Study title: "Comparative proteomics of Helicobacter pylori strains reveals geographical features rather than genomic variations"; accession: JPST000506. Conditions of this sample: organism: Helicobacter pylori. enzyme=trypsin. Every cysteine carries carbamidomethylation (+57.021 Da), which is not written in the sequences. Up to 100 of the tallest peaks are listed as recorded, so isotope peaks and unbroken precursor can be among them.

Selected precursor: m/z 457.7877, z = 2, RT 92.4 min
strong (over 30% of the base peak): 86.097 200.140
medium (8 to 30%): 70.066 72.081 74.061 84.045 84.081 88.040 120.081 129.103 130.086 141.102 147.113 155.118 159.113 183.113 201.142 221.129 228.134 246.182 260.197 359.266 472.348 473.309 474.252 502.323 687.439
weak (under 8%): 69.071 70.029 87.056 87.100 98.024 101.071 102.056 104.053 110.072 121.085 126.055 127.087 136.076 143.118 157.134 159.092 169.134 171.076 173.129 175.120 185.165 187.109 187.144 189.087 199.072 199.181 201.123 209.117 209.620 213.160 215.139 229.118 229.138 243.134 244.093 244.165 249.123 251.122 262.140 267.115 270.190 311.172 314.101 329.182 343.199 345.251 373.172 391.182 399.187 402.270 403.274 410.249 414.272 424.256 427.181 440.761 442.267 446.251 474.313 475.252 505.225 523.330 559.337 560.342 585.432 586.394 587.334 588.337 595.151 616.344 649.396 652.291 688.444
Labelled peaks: 72.081 (imm(V)) | 74.061 (imm(T)) | 84.081 (imm(K-NH3)) | 86.097 (imm(L/I)) | 87.056 (a1) | 87.100 (imm(L/I) isotope) | 129.103 (y1-H2O) | 130.086 (y1-NH3) | 147.113 (y1) | 187.144 (IT-CO internal) | 200.140 (a2) | 201.142 (a2 isotope) | 215.139 (IT internal) | 228.134 (b2) | 229.138 (b2 isotope) | 246.182 (y2) | 311.172 (b3-H2O) | 329.182 (b3) | 343.199 (TIAG internal) | 345.251 (y3) | 402.270 (y4) | 403.274 (y4 isotope) | 414.272 (a4) | 424.256 (b4-H2O) | 442.267 (b4) | 473.309 (y5) | 474.313 (y5 isotope) | 586.394 (y6) | 687.439 (y7) | 688.444 (y7 isotope)
Top hit: NITIAGVVK [near certain, 99%]
Elemental formula: C41H75N11O12
Calculated monoisotopic mass: 913.5597 Da
Precursor mass error: +1.3 ppm
Intensity explained: 57%
Backbone bonds with an ion: 7 of 8
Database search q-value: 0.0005
Protein match: Flagellar P-ring protein (flgI, O25028)
Protein positions: 302-310
Protein's organism: Helicobacter pylori
Measured neutral mass: 913.561 Da
Stretches of unproven order: N1-I2